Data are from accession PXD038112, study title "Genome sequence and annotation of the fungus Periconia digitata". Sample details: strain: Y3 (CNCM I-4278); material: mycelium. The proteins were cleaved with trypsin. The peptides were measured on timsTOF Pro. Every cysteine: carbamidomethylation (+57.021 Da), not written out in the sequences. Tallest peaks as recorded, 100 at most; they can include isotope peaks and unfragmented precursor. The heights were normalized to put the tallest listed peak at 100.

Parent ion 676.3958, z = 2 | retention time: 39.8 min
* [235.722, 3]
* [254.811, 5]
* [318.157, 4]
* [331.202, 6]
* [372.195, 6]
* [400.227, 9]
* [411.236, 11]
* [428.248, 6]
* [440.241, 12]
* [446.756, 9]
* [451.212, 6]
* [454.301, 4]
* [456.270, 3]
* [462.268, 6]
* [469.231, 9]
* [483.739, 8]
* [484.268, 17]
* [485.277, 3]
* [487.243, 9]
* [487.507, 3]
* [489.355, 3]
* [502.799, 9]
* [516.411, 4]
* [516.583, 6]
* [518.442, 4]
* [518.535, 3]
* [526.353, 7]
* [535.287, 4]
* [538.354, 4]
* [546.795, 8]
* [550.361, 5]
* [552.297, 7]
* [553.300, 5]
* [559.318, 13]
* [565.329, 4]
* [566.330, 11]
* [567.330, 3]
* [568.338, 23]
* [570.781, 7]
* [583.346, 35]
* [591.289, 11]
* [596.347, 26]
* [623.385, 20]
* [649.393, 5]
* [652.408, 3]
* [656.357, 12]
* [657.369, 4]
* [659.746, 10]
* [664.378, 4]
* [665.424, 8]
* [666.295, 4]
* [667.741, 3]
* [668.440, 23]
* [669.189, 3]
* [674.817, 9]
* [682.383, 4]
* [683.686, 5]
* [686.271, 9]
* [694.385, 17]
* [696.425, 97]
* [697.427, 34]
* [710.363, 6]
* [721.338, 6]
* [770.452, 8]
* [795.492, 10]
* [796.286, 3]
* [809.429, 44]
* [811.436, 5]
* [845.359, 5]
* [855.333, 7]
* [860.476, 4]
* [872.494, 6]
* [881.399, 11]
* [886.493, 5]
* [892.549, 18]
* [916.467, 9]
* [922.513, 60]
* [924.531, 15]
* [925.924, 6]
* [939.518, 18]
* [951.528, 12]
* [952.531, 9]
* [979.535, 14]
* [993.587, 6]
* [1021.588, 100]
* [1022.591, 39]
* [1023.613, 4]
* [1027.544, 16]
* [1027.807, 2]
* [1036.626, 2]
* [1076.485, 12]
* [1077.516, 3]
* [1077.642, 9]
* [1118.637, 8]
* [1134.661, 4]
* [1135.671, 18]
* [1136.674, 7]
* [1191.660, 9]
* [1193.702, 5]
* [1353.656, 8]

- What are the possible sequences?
  LVLQELPEVIGAA (prob. 0.99)

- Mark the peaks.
  331.202 = y(4) | 559.318 = y(6) +EV | 656.357 = y(7) +P | 454.301 = b(4) | 583.346 = b(5) +E | 696.425 = b(6) +L | 922.513 = b(8) +PE | 1021.588 = b(9) +V | 1134.661 = b(10) +I | 565.329 = b(5)-H2O | 993.587 = a(9) | 697.427 = b(6) 13C | 1022.591 = b(9) 13C

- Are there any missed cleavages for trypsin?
  Missed cleavages: none.

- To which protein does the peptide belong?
  O-methyltransferase (PDIGIT_LOCUS7269, A0A9W4UE31), residues 266 to 278.